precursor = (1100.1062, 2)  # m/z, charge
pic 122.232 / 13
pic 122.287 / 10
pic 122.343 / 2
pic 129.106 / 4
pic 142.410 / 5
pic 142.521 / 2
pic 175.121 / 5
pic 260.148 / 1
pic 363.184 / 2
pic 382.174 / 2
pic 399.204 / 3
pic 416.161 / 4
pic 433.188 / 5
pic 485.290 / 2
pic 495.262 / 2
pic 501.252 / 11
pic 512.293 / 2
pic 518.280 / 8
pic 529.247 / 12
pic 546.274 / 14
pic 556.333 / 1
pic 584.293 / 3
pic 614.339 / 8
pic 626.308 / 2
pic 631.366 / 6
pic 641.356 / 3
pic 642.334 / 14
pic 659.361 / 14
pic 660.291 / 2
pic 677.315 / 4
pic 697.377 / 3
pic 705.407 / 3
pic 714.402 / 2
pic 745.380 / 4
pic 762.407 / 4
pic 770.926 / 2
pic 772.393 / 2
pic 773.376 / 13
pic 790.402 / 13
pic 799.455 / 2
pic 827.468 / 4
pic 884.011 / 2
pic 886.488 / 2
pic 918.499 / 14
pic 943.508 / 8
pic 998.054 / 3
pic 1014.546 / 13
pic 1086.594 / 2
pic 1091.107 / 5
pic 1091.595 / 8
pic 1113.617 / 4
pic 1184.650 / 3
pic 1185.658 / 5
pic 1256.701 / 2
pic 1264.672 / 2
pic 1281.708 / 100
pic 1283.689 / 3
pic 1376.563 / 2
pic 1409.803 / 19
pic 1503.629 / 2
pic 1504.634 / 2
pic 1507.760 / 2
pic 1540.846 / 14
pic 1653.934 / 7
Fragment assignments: y1 (175.121), y5 (485.290), y6 (556.333), y9 (799.455), y10 (886.488), y11 (943.508), y12 (1014.546), y13 (1113.617), y14 (1184.650), y15 (1281.708), y15^2 (641.356), y16 (1409.803), y16^2 (705.407), y17 (1540.846), y17^2 (770.926), y18 (1653.934), y18^2 (827.468), y19^2 (884.011), y22^2 (998.054), b5 (433.188), b6 (546.274), b7 (659.361), b8 (790.402), b9 (918.499), b11 (1086.594), b12 (1185.658), b13 (1256.701), y15-17 (1264.672), y17-17^2 (762.407), b5-17 (416.161), b6-17 (529.247), b7-17 (642.334), b8-18 (772.393), b8-17 (773.376), a6 (518.280), a7 (631.366), p-18^2 (1091.107), p-17^2 (1091.595), internal-MK (260.148)
Candidate peptides:
1. FGGGNILMKPAVAGSGVSAGGPVR 99%
Mods: none; Chemical formula: C96H159N29O28S; Calculated monoisotopic mass: 2198.1630 Da; Backbone bonds with an ion: 15 of 23; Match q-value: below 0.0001; Precursor neutral mass: 2198.198 Da

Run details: Recorded for this sample: material: bacterial cells; medium: meat simulation medium; time: exponential growth phase. Digest: trypsin. Instrument: Q Exactive HF-X; fragmentation: HCD.